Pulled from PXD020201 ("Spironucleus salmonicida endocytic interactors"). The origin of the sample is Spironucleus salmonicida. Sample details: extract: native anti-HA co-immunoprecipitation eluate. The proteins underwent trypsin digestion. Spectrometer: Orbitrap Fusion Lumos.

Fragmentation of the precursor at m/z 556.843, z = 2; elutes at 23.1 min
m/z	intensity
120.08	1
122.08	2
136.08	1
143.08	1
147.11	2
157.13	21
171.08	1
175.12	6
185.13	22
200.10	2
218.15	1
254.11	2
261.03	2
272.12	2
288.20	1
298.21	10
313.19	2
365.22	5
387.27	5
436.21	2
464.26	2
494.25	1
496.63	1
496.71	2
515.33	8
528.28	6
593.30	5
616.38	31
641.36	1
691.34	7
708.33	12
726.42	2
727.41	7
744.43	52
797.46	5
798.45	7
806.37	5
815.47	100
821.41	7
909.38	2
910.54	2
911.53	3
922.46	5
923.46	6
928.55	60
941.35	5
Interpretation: AIIAQTQVIR (high)
PTMs: none | Elemental formula: C49H89N15O14 | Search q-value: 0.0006 | Protein: Uncharacterized protein (SS50377_17362, V6LQM6) | Taxon: Spironucleus salmonicida | Neutral mass: 1111.671 Da | Order not shown by the fragments: A1-I2
Assigned peaks:
157.13,a2
175.12,y1
185.13,b2
200.10,internal AQ
288.20,y2
298.21,b3
313.19,internal IAQ
387.27,y3
515.33,y4
616.38,y5
727.41,y6-NH3
744.43,y6
797.46,y7-H2O
798.45,y7-NH3
815.47,y7
910.54,y8-H2O
911.53,y8-NH3
928.55,y8